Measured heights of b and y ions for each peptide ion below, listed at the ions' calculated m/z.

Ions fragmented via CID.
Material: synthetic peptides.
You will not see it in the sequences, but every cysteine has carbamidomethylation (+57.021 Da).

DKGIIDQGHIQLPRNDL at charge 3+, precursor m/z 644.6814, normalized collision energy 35
• 244.129 — 34 <b(2)>
• 247.129 — 2 <y(2)>
• 259.140 — 3 <y(4) 2+>
• 264.163 — 2 <b(5) 2+>
• 301.151 — 11 <b(3)>
• 307.666 — 2 <y(5) 2+>
• 361.172 — 5 <y(3)>
• 364.208 — 2 <y(6) 2+>
• 385.706 — 7 <b(7) 2+>
• 414.217 — 54 <b(8) 2+>
• 414.235 — 54 <b(4)>
• 428.238 — 8 <y(7) 2+>
• 482.746 — 52 <b(9) 2+>
• 484.780 — 21 <y(8) 2+>
• 517.273 — 21 <y(4)>
• 527.319 — 38 <b(5)>
• 539.288 — 35 <b(10) 2+>
• 553.309 — 47 <y(9) 2+>
• 581.820 — 37 <y(10) 2+>
• 603.317 — 38 <b(11) 2+>
• 614.326 — 248 <y(5)>
• 642.346 — 1 <b(6)>
• 645.849 — 32 <y(11) 2+>
• 659.859 — 37 <b(12) 2+>
• 703.363 — 165 <y(12) 2+>
• 708.386 — 10 <b(13) 2+>
• 727.410 — 110 <y(6)>
• 759.905 — 298 <y(13) 2+>
• 770.404 — 15 <b(7)>
• 786.436 — 16 <b(14) 2+>
• 816.447 — 132 <y(14) 2+>
• 827.426 — 20 <b(8)>
• 843.458 — 13 <b(15) 2+>
• 844.958 — 999 <y(15) 2+>
• 855.468 — 171 <y(7)>
• 900.971 — 45 <b(16) 2+>
• 964.485 — 43 <b(9)>
• 968.552 — 67 <y(8)>
• 1077.569 — 11 <b(10)>
• 1105.611 — 10 <y(9)>
• 1162.633 — 12 <y(10)>
• 1205.627 — 1 <b(11)>
• 1290.691 — 2 <y(11)>
• 1318.711 — 1 <b(12)>
• 1405.718 — 2 <y(12)>
• 1518.802 — 1 <y(13)>

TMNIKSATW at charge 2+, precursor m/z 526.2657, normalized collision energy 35
• 205.097 — 376 <y(1)>
• 233.095 — 241 <b(2)>
• 306.145 — 104 <y(2)>
• 338.178 — 1 <b(6) 2+>
• 347.138 — 87 <b(3)>
• 353.200 — 2 <y(6) 2+>
• 377.182 — 5 <y(3)>
• 410.222 — 44 <y(7) 2+>
• 424.221 — 18 <b(8) 2+>
• 460.222 — 154 <b(4)>
• 464.214 — 54 <y(4)>
• 475.742 — 28 <y(8) 2+>
• 588.317 — 37 <b(5)>
• 592.309 — 279 <y(5)>
• 675.349 — 14 <b(6)>
• 705.393 — 141 <y(6)>
• 746.387 — 91 <b(7)>
• 819.436 — 999 <y(7)>
• 847.434 — 352 <b(8)>
• 950.476 — 5 <y(8)>

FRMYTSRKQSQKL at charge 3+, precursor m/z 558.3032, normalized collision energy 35
• 218.112 — 1 <b(3) 2+>
• 238.147 — 1 <y(4) 2+>
• 260.197 — 63 <y(2)>
• 302.177 — 2 <y(5) 2+>
• 304.177 — 25 <b(2)>
• 350.168 — 8 <b(5) 2+>
• 366.224 — 5 <y(6) 2+>
• 388.255 — 16 <y(3)>
• 393.684 — 4 <b(6) 2+>
• 435.217 — 32 <b(3)>
• 444.275 — 9 <y(7) 2+>
• 471.734 — 103 <b(7) 2+>
• 475.287 — 36 <y(4)>
• 538.315 — 73 <y(9) 2+>
• 598.281 — 25 <b(4)>
• 599.811 — 70 <b(9) 2+>
• 603.346 — 9 <y(5)>
• 619.846 — 33 <y(10) 2+>
• 643.327 — 90 <b(10) 2+>
• 685.366 — 156 <y(11) 2+>
• 699.328 — 172 <b(5)>
• 707.356 — 999 <b(11) 2+>
• 731.441 — 23 <y(6)>
• 771.404 — 231 <b(12) 2+>
• 786.360 — 15 <b(6)>
• 887.542 — 4 <y(7)>
• 942.461 — 7 <b(7)>
• 974.574 — 1 <y(8)>
• 1070.556 — 1 <b(8)>
• 1075.622 — 1 <y(9)>

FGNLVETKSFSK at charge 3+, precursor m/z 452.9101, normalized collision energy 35
• 147.113 — 9 <y(1)>
• 191.110 — 1 <y(3) 2+>
• 205.097 — 155 <b(2)>
• 234.145 — 15 <y(2)>
• 298.674 — 13 <y(5) 2+>
• 319.140 — 78 <b(3)>
• 349.198 — 404 <y(6) 2+>
• 381.213 — 15 <y(3)>
• 413.719 — 60 <y(7) 2+>
• 432.224 — 69 <b(4)>
• 445.243 — 10 <b(8) 2+>
• 463.253 — 301 <y(8) 2+>
• 468.245 — 99 <y(4)>
• 519.795 — 203 <y(9) 2+>
• 531.293 — 24 <b(5)>
• 562.293 — 3 <b(10) 2+>
• 576.817 — 617 <y(10) 2+>
• 605.327 — 957 <y(11) 2+>
• 605.809 — 999 <b(11) 2+>
• 660.335 — 41 <b(6)>
• 697.388 — 60 <y(6)>
• 761.383 — 3 <b(7)>
• 826.430 — 87 <y(7)>
• 889.478 — 3 <b(8)>
• 925.499 — 38 <y(8)>
• 976.510 — 3 <b(9)>
• 1038.583 — 2 <y(9)>
• 1123.578 — 1 <b(10)>

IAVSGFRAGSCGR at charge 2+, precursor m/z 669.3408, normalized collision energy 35
• 232.140 — 45 <y(2)>
• 284.197 — 95 <b(3)>
• 304.134 — 17 <y(6) 2+>
• 366.214 — 17 <b(7) 2+>
• 371.229 — 47 <b(4)>
• 382.185 — 59 <y(7) 2+>
• 392.171 — 112 <y(3)>
• 428.250 — 48 <b(5)>
• 430.243 — 17 <b(9) 2+>
• 455.719 — 77 <y(8) 2+>
• 479.203 — 106 <y(4)>
• 484.230 — 188 <y(9) 2+>
• 527.746 — 142 <y(10) 2+>
• 536.225 — 531 <y(5)>
• 553.774 — 21 <b(11) 2+>
• 575.319 — 65 <b(6)>
• 577.280 — 317 <y(11) 2+>
• 607.262 — 999 <y(6)>
• 612.799 — 290 <y(12) 2+>
• 731.420 — 439 <b(7)>
• 763.363 — 34 <y(7)>
• 802.457 — 103 <b(8)>
• 859.478 — 125 <b(9)>
• 910.431 — 24 <y(8)>
• 946.510 — 111 <b(10)>
• 967.453 — 26 <y(9)>
• 1054.485 — 48 <y(10)>
• 1106.541 — 91 <b(11)>
• 1153.553 — 10 <y(11)>
• 1163.563 — 278 <b(12)>
• 1224.590 — 6 <y(12)>

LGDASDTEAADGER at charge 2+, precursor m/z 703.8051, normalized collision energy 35
• 286.140 — 215 <b(3)>
• 304.162 — 25 <y(2)>
• 357.177 — 171 <b(4)>
• 361.183 — 492 <y(3)>
• 374.167 — 6 <y(7) 2+>
• 424.691 — 13 <y(8) 2+>
• 444.209 — 146 <b(5)>
• 476.210 — 543 <y(4)>
• 482.204 — 6 <y(9) 2+>
• 525.720 — 16 <y(10) 2+>
• 547.247 — 647 <y(5)>
• 559.236 — 275 <b(6)>
• 561.239 — 21 <y(11) 2+>
• 618.284 — 999 <y(6)>
• 618.752 — 999 <y(12) 2+>
• 647.263 — 93 <y(13) 2+>
• 660.284 — 170 <b(7)>
• 747.327 — 625 <y(7)>
• 789.326 — 250 <b(8)>
• 848.374 — 841 <y(8)>
• 860.363 — 201 <b(9)>
• 931.400 — 183 <b(10)>
• 963.401 — 839 <y(9)>
• 1046.427 — 277 <b(11)>
• 1050.433 — 958 <y(10)>
• 1103.449 — 42 <b(12)>
• 1121.471 — 224 <y(11)>
• 1232.491 — 65 <b(13)>
• 1236.497 — 68 <y(12)>
• 1293.519 — 47 <y(13)>